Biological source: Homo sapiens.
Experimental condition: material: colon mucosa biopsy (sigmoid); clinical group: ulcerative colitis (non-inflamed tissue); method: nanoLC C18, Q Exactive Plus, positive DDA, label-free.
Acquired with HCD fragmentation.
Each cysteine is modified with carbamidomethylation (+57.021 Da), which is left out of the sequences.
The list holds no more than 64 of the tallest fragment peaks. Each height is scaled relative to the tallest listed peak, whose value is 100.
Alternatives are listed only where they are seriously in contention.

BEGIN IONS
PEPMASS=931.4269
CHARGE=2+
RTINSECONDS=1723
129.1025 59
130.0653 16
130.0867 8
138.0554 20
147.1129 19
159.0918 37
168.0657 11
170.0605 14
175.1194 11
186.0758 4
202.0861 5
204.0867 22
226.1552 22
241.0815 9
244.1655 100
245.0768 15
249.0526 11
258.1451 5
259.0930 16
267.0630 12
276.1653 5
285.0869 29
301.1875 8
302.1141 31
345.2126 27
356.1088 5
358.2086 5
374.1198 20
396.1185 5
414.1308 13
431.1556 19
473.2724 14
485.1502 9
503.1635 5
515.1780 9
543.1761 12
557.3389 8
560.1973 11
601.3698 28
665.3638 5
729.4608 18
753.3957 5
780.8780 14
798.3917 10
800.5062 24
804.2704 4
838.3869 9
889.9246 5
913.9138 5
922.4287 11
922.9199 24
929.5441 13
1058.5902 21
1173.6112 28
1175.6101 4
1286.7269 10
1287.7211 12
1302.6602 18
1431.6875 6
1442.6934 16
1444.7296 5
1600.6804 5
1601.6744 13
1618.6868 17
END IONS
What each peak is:
mz,ion
147.1129,y1 +K
244.1655,y2 +P
345.2126,y3 +T
473.2724,y4 +Q
601.3698,y5 +K
729.4608,y6 +K
800.5062,y7 +A
929.5441,y8 +E
1058.5902,y9 +E
1173.6112,y10 +D
1302.6602,y11 +E
1431.6875,y12 +E
780.8780,y13(2+) +E
838.3869,y14(2+) +D
302.1141,b2 +WD
431.1556,b3 +E
560.1973,b4 +E
804.2704,b6 +ED
1618.6868,b13
129.1025,y1-H2O
130.0867,y1-NH3
226.1552,y2-H2O
1600.6804,b13-H2O
1601.6744,b13-NH3
922.4287,precursor-H2O(2+)
922.9199,precursor-NH3(2+)
241.0815,internal-EE-H2O
245.0768,internal-DE
259.0930,internal-EE
356.1088,internal-DEE-H2O
358.2086,internal-KQT
374.1198,internal-DEE
503.1635,internal-DEEE
159.0918,immonium W
Suggested sequence: WDEEEDEEAKKQTPK
Confidence: 99%
Modified residues: none | Chemical formula: C79H120N20O32 | Calculated mass: 1860.8378 Da | Precursor mass error: +0.8 ppm | Backbone bonds with an ion: 14 of 14 | Protein: Filamin-A (FLNA, P21333) | Position in protein: 155-169 | Neutral mass: 1860.839 Da | Residues whose order the peaks leave open: none